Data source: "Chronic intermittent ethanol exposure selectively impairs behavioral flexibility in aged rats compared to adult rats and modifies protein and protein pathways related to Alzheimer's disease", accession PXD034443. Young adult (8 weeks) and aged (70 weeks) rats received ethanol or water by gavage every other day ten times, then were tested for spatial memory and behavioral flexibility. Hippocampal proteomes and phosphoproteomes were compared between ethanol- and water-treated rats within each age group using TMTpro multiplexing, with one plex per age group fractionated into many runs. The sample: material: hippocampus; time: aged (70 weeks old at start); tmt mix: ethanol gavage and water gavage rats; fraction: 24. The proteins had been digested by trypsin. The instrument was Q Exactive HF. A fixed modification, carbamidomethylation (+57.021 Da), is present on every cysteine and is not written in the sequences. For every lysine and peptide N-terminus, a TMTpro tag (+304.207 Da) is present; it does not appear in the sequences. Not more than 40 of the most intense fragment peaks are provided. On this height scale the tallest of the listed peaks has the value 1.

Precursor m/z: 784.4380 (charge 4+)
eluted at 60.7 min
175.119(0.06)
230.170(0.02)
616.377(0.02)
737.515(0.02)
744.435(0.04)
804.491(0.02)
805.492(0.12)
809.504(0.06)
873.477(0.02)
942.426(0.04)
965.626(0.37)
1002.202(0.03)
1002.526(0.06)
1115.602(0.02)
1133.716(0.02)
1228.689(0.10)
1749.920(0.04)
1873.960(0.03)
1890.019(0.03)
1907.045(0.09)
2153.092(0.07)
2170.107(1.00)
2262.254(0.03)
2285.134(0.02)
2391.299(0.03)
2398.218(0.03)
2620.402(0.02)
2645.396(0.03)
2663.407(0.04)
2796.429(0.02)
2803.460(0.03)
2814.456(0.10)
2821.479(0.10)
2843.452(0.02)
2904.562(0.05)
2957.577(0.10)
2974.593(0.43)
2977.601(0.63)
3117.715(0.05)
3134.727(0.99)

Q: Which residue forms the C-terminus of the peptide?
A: It is arginine (R).

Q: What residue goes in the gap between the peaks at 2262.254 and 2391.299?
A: Difference 129.045, in line with glutamate (E) (residue mass 129.043).

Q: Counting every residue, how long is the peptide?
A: Number of residues: 23.

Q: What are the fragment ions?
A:
y1: 175.119
y6: 616.377
y7: 744.435
y8: 873.477
y9: 1002.526
y10: 1115.602
y11: 1228.689
y17: 1873.960
y20: 2170.107
y21: 2285.134
y22: 2398.218
b1: 737.515
b3: 965.626
b5: 1133.716
b12: 1907.045
b15: 2262.254
b16: 2391.299
b19: 2663.407
y20-NH3: 2153.092
b12-NH3: 1890.019
b19-H2O: 2645.396
precursor: 3134.727

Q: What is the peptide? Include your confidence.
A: KLDPAQSASREN[Deamidated]LLEEQGSIALR, strong

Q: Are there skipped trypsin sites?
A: It contains 2, located after K1 and R10.